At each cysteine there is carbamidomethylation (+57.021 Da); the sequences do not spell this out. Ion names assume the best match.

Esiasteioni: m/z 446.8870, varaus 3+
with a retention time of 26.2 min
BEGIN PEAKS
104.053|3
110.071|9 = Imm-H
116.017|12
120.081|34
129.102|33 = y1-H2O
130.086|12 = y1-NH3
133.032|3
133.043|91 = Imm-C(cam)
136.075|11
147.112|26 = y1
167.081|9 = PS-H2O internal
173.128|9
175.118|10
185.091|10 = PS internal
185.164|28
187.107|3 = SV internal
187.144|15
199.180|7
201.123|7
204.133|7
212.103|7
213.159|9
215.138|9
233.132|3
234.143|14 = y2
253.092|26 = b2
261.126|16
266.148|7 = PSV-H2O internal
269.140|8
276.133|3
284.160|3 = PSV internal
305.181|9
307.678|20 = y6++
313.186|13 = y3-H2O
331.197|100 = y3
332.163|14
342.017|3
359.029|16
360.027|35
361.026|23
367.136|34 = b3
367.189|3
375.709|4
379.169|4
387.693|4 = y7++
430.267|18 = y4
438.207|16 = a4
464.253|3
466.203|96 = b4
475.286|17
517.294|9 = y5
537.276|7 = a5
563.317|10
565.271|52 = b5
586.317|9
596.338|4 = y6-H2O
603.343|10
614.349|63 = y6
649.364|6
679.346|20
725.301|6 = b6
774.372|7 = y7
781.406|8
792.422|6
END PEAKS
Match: DHNVVCPSVPSK
Confidence: confident
Next best: none found
Mods: only the fixed ones
Observed mass: 1337.639 Da
Order not shown by the fragments: D1-H2

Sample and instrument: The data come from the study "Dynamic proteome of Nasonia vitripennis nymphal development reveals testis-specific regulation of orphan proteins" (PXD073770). Material from Nasonia vitripennis was analysed. Protease: trypsin. MS used: Q Exactive HF.